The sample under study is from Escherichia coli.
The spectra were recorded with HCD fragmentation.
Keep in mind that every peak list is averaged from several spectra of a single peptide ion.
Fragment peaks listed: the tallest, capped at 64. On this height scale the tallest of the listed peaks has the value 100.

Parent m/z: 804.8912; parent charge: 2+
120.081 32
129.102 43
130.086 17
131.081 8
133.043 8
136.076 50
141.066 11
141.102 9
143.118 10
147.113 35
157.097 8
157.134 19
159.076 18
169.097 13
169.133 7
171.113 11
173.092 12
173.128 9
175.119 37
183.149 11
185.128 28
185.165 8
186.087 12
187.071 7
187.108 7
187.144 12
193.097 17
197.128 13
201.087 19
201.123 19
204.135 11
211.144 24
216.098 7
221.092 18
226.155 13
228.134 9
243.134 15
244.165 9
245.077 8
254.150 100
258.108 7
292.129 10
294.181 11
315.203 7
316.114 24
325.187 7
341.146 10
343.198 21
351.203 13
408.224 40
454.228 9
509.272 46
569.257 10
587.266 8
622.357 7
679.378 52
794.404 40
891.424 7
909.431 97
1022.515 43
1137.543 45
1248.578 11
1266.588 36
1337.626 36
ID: GTIAEDLN[+0.9840]DGLTGGFK
Assignment confidence: 0.99
Modifications: deamidation on N8; Monoisotopic mass: 1607.7679 Da; Explained intensity: 72%; From protein: Sulfite reductase [NADPH] hemoprotein beta-component (cysI, P17846); Location: 30-45; Residues the ladder does not order: G1-T2
Fragment matches:
mz,ion
120.08,imm(F)
129.10,y1-H2O
130.09,y1-NH3
131.08,a2
141.07,b2-H2O
143.12,GL-CO internal
147.11,y1
157.13,IA-CO internal
159.08,b2
171.11,GL internal
173.09,AE-CO internal
185.13,IA internal
201.09,AE internal
216.10,TGG internal
244.17,a3
245.08,ED internal
254.15,b3-H2O
294.18,y2
315.20,a4
316.11,AED internal
325.19,b4-H2O
343.20,b4
351.20,y3
408.22,y4
454.23,b5-H2O
509.27,y5
587.27,b6
622.36,y6
679.38,y7
794.40,y8
891.42,y9-H2O
909.43,y9
1022.52,y10
1137.54,y11
1248.58,y12-H2O
1266.59,y12
1337.63,y13